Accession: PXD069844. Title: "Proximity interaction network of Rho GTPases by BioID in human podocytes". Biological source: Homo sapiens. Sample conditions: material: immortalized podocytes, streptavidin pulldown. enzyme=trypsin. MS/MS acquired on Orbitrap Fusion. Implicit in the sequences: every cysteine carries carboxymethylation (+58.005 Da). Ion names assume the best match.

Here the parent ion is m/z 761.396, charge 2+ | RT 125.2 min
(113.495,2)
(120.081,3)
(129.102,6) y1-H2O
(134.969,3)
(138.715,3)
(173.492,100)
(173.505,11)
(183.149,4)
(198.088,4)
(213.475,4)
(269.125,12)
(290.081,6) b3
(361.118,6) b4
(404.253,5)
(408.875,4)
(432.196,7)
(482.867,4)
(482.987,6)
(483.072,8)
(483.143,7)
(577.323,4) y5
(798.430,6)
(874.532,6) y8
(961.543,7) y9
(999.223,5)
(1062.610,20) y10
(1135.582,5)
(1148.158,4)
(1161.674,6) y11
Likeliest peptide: AGCAVTSLLASELTK (high, 90%)
Formula: C64H112N16O24S; Calculated monoisotopic mass: 1520.7756 Da; Cleavages seen: 6 of 14; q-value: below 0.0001; Protein match: Protein diaphanous homolog 1 (DIAPH1, O60610); Protein positions: 1225-1239; Taxon: Homo sapiens; Precursor neutral mass: 1520.777 Da; Stretches of unproven order: A1-C3, L8-A10, S11-K15